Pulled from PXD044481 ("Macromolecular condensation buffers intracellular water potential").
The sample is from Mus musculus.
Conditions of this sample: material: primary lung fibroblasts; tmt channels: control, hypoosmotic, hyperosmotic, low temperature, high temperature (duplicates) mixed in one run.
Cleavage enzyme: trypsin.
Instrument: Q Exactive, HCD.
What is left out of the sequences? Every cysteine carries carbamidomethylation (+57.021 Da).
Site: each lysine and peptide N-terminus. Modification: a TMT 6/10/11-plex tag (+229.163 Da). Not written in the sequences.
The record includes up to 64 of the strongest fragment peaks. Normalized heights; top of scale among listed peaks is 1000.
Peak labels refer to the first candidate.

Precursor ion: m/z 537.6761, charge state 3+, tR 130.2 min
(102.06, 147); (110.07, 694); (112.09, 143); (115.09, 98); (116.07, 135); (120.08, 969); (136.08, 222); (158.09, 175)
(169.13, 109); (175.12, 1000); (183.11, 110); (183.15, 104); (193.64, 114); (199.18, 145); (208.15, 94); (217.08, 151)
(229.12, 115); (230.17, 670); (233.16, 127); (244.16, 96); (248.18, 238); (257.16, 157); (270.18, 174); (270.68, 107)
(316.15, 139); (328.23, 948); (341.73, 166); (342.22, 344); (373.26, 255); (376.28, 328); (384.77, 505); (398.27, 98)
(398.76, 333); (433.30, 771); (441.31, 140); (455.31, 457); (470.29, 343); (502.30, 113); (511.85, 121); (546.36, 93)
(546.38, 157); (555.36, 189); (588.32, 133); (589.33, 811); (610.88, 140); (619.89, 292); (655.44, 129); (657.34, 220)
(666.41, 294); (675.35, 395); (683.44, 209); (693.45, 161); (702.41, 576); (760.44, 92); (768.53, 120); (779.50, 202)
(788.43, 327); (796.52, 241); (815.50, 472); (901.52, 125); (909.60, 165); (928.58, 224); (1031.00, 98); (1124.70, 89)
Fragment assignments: y1 at 175.12, y3 at 373.26, y4 at 502.30, y5 at 589.33, y6 at 702.41, y7 at 815.50, y8 at 928.58, y10 at 1124.70, b1^2 at 193.64, b2^2 at 244.16, b4 at 683.44, b4^2 at 342.22, b5 at 796.52, b5^2 at 398.76, b6 at 909.60, b6^2 at 455.31, b7^2 at 511.85, b8^2 at 555.36, b9^2 at 619.89, y1-NH3 at 158.09, y2-NH3 at 257.16, b2-NH3 at 470.29, b4-NH3 at 666.41, b5-NH3 at 779.50, b8-H2O^2 at 546.36, b9-H2O^2 at 610.88, a4 at 655.44, a5 at 768.53, internal SE at 217.08, internal EV at 229.12, internal SEV at 316.15, immonium E at 102.06, immonium R-NH3 at 112.09, whole tag at 230.17
ID: RTPVILISEVVR
Chance of being right: 99%
PTMs: only the fixed ones | Molecular formula: C70[13C]4H132N19[15N]O19 | Mass error: -1.1 ppm | Bonds covered: 9 of 11 | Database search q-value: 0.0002 | Observed mass: 1610.006 Da | Order not fixed by the main ion series: P3-V4